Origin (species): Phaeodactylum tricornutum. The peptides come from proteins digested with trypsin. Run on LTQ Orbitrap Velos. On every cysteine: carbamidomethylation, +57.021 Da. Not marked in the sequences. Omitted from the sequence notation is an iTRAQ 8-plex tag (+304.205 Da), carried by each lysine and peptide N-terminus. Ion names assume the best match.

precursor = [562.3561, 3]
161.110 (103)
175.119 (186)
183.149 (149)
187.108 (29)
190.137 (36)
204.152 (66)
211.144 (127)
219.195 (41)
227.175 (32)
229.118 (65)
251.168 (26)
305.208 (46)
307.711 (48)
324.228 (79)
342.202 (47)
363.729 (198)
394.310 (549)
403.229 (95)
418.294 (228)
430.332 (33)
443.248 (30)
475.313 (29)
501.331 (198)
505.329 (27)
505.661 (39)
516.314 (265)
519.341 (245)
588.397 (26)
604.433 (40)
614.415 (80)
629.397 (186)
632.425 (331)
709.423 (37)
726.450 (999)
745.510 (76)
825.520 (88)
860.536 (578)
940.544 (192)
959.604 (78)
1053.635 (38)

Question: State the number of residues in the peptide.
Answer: Number of residues: 12.

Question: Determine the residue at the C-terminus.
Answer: Arginine (R)

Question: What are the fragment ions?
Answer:
y1 +R 175.119
y3 +ID 403.229
y4 +L 516.314
y5 +L 629.397
y6 +P 726.450
y6(2+) 363.729
y7 +V 825.520
y8 +D 940.544
y9 +L 1053.635
b1 +L 418.294
b2 +T 519.341
b3 +L 632.425
b4 +L 745.510
b5 +D 860.536
b6 +V 959.604
y6-17 709.423
b2-18 501.331
b3-18 614.415
a3 604.433
internal-PL-28 183.149
internal-PL 211.144
internal-LL 227.175
internal-LD 229.118
internal-PLL 324.228
internal-LLD 342.202
internal-TLLD 443.248

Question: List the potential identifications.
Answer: LTLLDVPLLIDR
Confidence in the match: firm

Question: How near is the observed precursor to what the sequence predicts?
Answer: The calculated m/z is 562.3553, so the error is +1.4 ppm.

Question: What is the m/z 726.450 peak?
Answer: m/z 726.450: y6, the last 6 residues (PLLIDR), charge 1+.

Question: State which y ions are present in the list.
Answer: y1, y3, y4, y5, y6, y7, y8 and y9.